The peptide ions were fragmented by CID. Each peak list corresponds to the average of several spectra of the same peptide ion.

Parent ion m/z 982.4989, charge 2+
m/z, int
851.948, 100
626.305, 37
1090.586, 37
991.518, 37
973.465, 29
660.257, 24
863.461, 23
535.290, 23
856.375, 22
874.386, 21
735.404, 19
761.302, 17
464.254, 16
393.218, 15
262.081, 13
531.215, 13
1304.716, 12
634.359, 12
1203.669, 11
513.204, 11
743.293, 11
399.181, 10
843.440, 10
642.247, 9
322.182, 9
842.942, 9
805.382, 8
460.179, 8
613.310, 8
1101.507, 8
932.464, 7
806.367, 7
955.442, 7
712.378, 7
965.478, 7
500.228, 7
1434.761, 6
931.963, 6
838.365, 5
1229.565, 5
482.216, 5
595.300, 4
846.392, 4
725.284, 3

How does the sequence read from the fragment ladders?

The precursor at m/z 982.4989, charge 2+, has a neutral mass of 1962.983 Da.

y series | from C-terminus | start H2O + H+ (19.018):
y2 322.182: +303.164 = perhaps F + R (order unknown)
y3 393.218: +71.036 = A
y4 464.254: +71.036 = A
y5 535.290: +71.036 = A
y6 634.359: +99.069 = V
y7 735.404: +101.045 = T
y8 863.461: +128.057 = Q
y9 991.518: +128.057 = Q
y10 1090.586: +99.068 = V
y11 1203.669: +113.083 = L/I
y12 1304.716: +101.047 = T
From the end of the y ladder to the whole peptide (MH+): 659.27 = a gap, not read here

In the b series, reading runs from the N-terminus and begins at a proton (1.007):
b2 262.081: +261.074 = perhaps M(+15.99) + N (order unknown)
b4 460.179: +198.098 = perhaps P + T (order unknown)
b5 531.215: +71.036 = A
b6 660.257: +129.042 = E
b7 761.302: +101.045 = T
b8 874.386: +113.084 = L/I
b10 1101.507: +227.121 = perhaps A + R, or L/I + N, or Q + V (order unknown)
b11 1229.565: +128.058 = Q

Combined: <gap 261.074><gap 198.098>AETLVQQTVAAA<gap 303.164>. These steps give only the mass of each gap. Read L as L or I.

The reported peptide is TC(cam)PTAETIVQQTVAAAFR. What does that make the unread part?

Gap 261.074 -> TC(cam) (261.078)
Gap 198.098 -> PT (198.100)
Gap 303.164 -> FR (303.170)
Peptide mass: 1962.983 Da (calculated).

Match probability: 99%
Annotation: y2 at 322.18, y3 at 393.22, y4 at 464.25, y5 at 535.29, y6 at 634.36, y7 at 735.40, y8 at 863.46, y9 at 991.52, y10 at 1090.59, y11 at 1203.67, y12 at 1304.72, y16²⁺ at 851.95, y17²⁺ at 931.96, b2 at 262.08, b4 at 460.18, b5 at 531.22, b6 at 660.26, b7 at 761.30, b8 at 874.39, b10 at 1101.51, b11 at 1229.57, y16-H2O²⁺ at 842.94, y16-NH3²⁺ at 843.44, b5-H2O at 513.20, b6-H2O at 642.25, b7-H2O at 743.29, b8-H2O at 856.38, b9-H2O at 955.44, a8 at 846.39, int(PTAE) at 399.18, int(PTAET) at 500.23, int(PTAETI) at 613.31, y17²⁺ M+1 at 932.46